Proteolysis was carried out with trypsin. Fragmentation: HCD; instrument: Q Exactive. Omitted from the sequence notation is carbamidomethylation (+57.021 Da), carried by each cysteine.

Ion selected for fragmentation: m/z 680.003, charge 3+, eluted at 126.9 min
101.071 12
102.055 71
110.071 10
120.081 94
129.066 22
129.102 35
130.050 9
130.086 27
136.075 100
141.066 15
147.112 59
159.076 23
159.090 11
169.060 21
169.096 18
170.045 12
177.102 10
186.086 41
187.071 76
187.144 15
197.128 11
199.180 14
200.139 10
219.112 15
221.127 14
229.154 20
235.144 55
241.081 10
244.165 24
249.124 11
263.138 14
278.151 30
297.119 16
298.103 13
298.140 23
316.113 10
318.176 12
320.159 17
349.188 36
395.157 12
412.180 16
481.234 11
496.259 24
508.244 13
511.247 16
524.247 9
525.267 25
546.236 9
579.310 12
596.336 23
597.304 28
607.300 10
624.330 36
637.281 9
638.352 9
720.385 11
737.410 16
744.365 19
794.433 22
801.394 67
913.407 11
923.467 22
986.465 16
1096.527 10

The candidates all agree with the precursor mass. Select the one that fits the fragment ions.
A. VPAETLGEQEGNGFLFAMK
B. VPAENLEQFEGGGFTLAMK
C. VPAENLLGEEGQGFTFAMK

C, which is VPAENLLGEEGQGFTFAMK.

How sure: 99%
Fragment ions: 147.11 [y1], 278.15 [y2], 349.19 [y3], 496.26 [y4], 597.30 [y5], 744.37 [y6], 801.39 [y7], 986.47 [y9], 197.13 [b2], 511.25 [b5], 624.33 [b6], 737.41 [b7], 794.43 [b8], 923.47 [b9], 129.10 [y1-H2O], 130.09 [y1-NH3], 607.30 [b6-NH3], 720.39 [b7-NH3], 596.34 [a6], 298.10 [int(GEE-H2O)], 298.14 [int(PAE)], 316.11 [int(GEE)], 320.16 [int(TFA)], 412.18 [int(PAEN)], 525.27 [int(PAENL)], 101.07 [immonium Q], 102.06 [immonium E], 120.08 [immonium F]